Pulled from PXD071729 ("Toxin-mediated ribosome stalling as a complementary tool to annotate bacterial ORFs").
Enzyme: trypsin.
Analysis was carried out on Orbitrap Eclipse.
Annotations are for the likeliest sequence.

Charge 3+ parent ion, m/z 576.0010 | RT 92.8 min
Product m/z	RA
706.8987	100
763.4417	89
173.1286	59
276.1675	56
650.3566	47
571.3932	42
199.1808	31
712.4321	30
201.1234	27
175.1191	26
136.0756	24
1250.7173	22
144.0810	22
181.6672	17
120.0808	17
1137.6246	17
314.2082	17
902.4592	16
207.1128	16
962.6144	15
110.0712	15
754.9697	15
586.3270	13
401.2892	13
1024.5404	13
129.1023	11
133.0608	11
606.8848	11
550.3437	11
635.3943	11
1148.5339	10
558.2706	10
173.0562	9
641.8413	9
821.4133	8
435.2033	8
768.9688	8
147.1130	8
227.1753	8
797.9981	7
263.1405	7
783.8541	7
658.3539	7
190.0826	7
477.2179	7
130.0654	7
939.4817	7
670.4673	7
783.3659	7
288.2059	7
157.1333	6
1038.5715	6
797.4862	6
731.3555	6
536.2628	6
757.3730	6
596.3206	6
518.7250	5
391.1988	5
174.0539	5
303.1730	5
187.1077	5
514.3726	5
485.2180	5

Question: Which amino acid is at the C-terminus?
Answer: Arginine (R).

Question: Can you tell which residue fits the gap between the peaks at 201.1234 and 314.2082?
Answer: Gap: 113.0848 | Match: leucine or isoleucine (L/I) | Residue mass: 113.0841

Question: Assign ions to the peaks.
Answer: y1+ 175.12; y2+ 276.17; y3+ 391.20; y8+ 902.46; y10++ 586.33; y11++ 650.36; y12++ 706.90; y13++ 763.44; b2+ 201.12; b3+ 314.21; y11-NH3++ 641.84; a2+ 173.13; int. LI-CO 199.18; int. LI 227.18

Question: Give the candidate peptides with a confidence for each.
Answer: {"SLILQLRPLTAEDTR": "99%"}